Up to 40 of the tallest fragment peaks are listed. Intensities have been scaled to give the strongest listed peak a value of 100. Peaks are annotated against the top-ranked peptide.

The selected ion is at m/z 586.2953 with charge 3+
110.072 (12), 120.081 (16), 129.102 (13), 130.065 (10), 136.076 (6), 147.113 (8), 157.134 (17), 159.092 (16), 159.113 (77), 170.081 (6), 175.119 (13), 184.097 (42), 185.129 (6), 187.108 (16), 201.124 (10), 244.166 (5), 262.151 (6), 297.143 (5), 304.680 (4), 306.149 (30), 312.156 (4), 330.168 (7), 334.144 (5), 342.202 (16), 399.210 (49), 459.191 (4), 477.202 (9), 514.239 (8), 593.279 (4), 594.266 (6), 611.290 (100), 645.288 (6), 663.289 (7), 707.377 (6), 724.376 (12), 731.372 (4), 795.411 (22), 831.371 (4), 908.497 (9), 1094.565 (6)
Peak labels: y1 +R 175.119, y2 +S 262.151, y3 +H 399.210, y4 +D 514.239, y5 +P 611.290, y5++ 306.149, y6 +I 724.376, y7 +A 795.411, y8 +L 908.497, b2 +SV 187.108, b3 +M[Oxidation] 334.144, y5-H2O 593.279, y5-NH3 594.266, y5-H2O++ 297.143, b5-H2O 645.288, b6-H2O 831.371, a2 159.113, internal LA-CO 157.134, internal LA 185.129, internal TK[Succinyl]-H2O 312.156, internal TK[Succinyl] 330.168, internal M[Oxidation]TK[Succinyl]-H2O 459.191, internal M[Oxidation]TK[Succinyl] 477.202, imm(H) 110.072, imm(W) 159.092
Peptide call: SVM[Oxidation]TK[Succinyl]WLAIPDHSR
P(correct): 99%
Molecular formula: C77H121N21O24S; Error: +1.5 ppm; Intensity explained: 74%; Source protein: Enoyl-CoA delta isomerase 1, mitochondrial (Eci1, P42125); Location: 225-238; Observed mass: 1755.864 Da

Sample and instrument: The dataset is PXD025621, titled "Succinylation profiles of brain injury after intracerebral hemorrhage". The sample under study is from Mus musculus. The study asks how lysine succinylation of brain proteins changes after intracerebral hemorrhage in mice. Hemorrhage was induced by collagenase injection into the left striatum, with saline-injected sham controls. Brain tissue was taken 3 days later for label-free quantitative succinylproteomics, with three biological replicates per group. Brain tissue lysed in urea buffer with nicotinamide and trichostatin A, trypsin-digested, succinyllysine peptides enriched with antibody beads, C18 ZipTip desalting; EASY-nLC 1200 reverse-phase gradient, Q Exactive HF(-X) data-dependent HCD, label-free quantification. Conditions of this sample: strain: C57BL/6; material: brain tissue; treatment: sham (saline injection); time: 3 days after surgery; extract: succinyllysine-enriched peptides. For digestion, trypsin was used. Fragmentation: HCD; instrument: Q Exactive HF.